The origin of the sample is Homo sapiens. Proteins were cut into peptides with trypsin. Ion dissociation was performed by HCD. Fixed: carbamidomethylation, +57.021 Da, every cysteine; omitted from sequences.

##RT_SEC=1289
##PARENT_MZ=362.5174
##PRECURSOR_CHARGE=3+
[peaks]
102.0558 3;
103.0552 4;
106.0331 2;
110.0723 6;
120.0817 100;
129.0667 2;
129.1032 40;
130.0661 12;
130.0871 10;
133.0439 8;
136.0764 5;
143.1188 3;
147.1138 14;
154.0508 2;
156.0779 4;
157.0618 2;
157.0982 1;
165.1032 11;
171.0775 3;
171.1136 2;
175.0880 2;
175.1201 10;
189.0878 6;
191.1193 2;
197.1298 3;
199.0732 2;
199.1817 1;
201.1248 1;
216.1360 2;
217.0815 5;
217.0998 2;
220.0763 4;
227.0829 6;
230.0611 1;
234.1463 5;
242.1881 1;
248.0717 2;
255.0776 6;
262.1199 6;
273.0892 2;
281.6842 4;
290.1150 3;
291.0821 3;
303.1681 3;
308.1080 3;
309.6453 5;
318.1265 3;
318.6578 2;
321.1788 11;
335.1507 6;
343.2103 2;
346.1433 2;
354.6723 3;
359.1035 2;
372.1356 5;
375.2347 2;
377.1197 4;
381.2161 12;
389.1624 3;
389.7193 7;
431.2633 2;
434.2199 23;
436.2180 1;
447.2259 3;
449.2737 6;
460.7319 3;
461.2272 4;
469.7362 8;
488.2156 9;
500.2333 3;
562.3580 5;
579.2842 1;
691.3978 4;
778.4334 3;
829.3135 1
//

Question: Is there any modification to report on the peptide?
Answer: Nope.

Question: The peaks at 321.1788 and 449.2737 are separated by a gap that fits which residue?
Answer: A residue mass of 128.0950, that of lysine (K), matches the observed gap of 128.0949.

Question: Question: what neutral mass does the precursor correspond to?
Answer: It comes to 1084.530 Da, via (m/z − 1.00728) × 3.

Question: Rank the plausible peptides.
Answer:
1. FCSEIKSSK [99%]

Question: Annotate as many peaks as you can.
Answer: 120.0817 immonium F, 129.1032 y(1)-H2O, 147.1138 y(1), 321.1788 y(3), 130.0871 y(1)-NH3, 133.0439 immonium C(cam), 469.7362 y(8)^2, 389.7193 y(7)^2, 449.2737 y(4), 189.0878 internal-SE-CO, 562.3580 y(5), 234.1463 y(2), 217.0815 internal-SE, 461.2272 y(8)-NH3^2, 281.6842 y(5)^2, 220.0763 internal-CS-CO, 691.3978 y(6), 460.7319 y(8)-H2O^2, 308.1080 b(2), 102.0558 immonium E, 778.4334 y(7), 303.1681 y(3)-H2O, 248.0717 internal-CS, 199.0732 internal-SE-H2O, 431.2633 y(4)-H2O, 216.1360 y(2)-H2O, 242.1881 internal-IK, 230.0611 internal-CS-H2O